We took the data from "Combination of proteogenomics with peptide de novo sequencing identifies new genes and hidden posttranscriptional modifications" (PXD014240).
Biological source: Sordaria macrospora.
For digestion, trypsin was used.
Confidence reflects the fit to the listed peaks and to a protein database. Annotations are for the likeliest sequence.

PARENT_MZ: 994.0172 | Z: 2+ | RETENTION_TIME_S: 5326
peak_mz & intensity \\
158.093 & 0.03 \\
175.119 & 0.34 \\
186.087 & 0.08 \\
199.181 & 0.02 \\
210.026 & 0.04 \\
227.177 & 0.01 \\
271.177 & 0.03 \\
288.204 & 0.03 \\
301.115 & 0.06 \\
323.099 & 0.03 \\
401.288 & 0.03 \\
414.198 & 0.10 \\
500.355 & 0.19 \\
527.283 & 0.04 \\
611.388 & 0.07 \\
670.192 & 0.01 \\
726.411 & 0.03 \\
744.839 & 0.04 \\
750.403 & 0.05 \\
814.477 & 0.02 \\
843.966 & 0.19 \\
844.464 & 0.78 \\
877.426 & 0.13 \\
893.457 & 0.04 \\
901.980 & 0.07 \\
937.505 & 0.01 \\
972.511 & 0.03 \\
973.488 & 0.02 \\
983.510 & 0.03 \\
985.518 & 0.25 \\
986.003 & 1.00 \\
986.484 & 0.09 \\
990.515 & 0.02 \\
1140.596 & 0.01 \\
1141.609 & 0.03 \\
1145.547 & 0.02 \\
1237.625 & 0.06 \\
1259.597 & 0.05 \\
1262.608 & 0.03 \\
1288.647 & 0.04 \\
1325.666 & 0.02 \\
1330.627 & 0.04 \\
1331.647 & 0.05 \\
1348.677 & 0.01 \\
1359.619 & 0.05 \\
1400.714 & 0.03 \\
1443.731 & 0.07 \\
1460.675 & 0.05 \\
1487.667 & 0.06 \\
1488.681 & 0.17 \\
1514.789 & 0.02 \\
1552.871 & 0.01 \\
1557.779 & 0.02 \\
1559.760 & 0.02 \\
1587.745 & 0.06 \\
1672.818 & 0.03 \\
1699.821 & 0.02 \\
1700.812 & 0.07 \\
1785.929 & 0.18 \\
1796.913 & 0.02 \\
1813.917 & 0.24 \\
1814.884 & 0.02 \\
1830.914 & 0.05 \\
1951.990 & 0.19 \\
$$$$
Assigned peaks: no assignments
Suggested sequence: no peptide assigned
Neutral mass: 1986.020 Da